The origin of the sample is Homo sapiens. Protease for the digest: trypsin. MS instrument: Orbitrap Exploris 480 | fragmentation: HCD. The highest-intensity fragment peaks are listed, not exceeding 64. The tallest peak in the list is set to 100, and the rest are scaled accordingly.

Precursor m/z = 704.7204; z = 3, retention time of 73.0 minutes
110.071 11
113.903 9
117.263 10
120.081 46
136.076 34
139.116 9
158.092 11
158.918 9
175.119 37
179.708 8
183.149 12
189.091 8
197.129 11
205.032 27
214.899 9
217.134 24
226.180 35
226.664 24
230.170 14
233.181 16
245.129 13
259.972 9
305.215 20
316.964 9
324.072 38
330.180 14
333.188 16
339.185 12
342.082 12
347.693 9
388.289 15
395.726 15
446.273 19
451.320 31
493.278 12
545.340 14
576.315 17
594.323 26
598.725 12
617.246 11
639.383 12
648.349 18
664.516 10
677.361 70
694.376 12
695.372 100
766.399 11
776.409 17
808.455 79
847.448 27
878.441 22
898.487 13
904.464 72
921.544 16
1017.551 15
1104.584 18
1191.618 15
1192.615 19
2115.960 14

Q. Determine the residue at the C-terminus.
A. Arginine (R).

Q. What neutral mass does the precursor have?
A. Subtract 1.00728 from the m/z and multiply the result by 3: 2111.139 Da.

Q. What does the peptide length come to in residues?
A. Its length is 18 residues.

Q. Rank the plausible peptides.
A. [TMTpro]-GMTTLLSSLGAQCVIASR - 0.99

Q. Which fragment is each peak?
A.
| m/z | ion |
|---|---|
| 158.092 | y1-NH3 |
| 175.119 | y1 |
| 305.215 | intact tag |
| 333.188 | y3 |
| 446.273 | y4 |
| 493.278 | b2 |
| 545.340 | y5 |
| 576.315 | b3-H2O |
| 594.323 | b3 |
| 648.349 | y6 |
| 677.361 | b4-H2O |
| 695.372 | b4 |
| 776.409 | y7 |
| 808.455 | b5 |
| 847.448 | y8 |
| 904.464 | y9 |
| 921.544 | b6 |
| 1017.551 | y10 |
| 1104.584 | y11 |
| 1191.618 | y12 |
| 1192.615 | y12 iso1 |

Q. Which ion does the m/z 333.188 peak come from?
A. You are looking at y3 at m/z 333.188, which corresponds to the last 3 residues (ASR), charge 1+.